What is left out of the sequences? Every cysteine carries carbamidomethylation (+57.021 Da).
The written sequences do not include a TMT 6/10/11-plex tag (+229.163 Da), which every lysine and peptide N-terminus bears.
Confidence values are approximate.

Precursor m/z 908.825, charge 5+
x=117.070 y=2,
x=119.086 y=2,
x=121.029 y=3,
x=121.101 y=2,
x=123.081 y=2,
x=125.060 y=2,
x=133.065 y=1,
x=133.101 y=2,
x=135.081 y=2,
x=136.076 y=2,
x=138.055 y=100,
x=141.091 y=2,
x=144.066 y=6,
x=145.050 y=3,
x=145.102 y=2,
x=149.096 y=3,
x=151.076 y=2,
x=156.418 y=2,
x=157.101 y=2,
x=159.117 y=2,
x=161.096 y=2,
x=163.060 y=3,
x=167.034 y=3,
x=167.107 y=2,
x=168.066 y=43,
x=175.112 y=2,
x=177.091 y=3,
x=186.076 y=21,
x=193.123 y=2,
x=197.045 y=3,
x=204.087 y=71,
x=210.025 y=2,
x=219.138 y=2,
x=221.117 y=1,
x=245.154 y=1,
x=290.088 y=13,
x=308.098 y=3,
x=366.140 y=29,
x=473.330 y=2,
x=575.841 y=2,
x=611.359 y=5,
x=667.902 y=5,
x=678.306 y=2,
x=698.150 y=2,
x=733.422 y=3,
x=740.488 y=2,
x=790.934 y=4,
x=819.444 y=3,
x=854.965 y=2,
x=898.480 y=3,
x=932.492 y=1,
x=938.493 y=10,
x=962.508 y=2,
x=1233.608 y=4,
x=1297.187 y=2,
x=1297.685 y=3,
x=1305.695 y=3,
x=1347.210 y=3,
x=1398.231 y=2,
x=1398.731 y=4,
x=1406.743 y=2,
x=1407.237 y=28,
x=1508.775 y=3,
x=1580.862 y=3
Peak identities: immonium Y 136.076, ox HexNAc fragment 138.055, ox HexNAc fragment 144.066, ox HexNAc-2H2O 168.066, ox HexNAc-H2O 186.076, ox HexNAc 204.087, ox NeuGc-H2O 290.088, ox NeuGc 308.098, ox HexHexNAc 366.140, b7^2 575.841, b8^2 611.359, b9^2 667.902, b10^2 733.422, b11^2 790.934, b12^2 819.444, b13^2 854.965, b14^2 898.480, Y1^3 938.493, b15^2 962.508, Y0^2 1305.695, Y1^2 1407.237, Y2^2 1508.775, b11 1580.862
Likeliest peptide: YKGTAGNALMDGASQLVGENR carrying about 1930 Da of N-glycan of unsettled composition
Confidence in the match: high, 90%
Neutral mass: 4539.089 Da

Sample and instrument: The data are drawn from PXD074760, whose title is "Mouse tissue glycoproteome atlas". The sample was sourced from Mus musculus. Conditions of this sample: strain: C57BL/6N; material: small intestine; extract: glycopeptide enriched (ZIC-HILIC); sex: 5 male and 5 female mice plus pooled reference in one TMT set. The protease used was trypsin. Mass spectrometer: Orbitrap Exploris 240. Fragmentation method: HCD.